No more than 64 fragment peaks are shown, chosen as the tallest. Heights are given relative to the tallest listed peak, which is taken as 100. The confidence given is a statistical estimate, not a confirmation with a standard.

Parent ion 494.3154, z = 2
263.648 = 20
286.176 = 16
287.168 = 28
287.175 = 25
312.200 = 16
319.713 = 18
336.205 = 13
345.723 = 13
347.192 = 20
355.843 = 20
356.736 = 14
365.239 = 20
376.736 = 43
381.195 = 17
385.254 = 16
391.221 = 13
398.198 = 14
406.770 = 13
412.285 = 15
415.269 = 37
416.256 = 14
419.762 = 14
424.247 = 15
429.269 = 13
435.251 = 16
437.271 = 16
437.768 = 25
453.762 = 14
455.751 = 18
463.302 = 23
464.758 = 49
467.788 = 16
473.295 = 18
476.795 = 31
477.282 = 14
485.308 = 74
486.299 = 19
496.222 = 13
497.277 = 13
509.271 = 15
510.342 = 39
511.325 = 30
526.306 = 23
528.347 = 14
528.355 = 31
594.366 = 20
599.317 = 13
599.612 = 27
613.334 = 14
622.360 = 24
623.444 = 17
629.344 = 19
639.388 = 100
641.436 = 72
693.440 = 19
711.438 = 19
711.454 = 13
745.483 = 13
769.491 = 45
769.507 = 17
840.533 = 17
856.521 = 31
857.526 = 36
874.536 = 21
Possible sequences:
* KGTKILQSI: 0.80
* something unlisted: 0.20
Neutral mass: 986.616 Da
Assigned peaks:
287.175  b3
347.192  y3
376.736  b7-NH3^2
385.254  b7^2
415.269  b4
419.762  b8-H2O^2
485.308  p-H2O^2
510.342  b5-H2O
511.325  b5-NH3
528.347  b5
641.436  b6
769.491  b7
856.521  b8

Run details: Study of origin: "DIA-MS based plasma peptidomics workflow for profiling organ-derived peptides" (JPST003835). organism=Mus musculus. Keep in mind that nobody digested this sample with a protease before measuring it. Measured on timsTOF HT.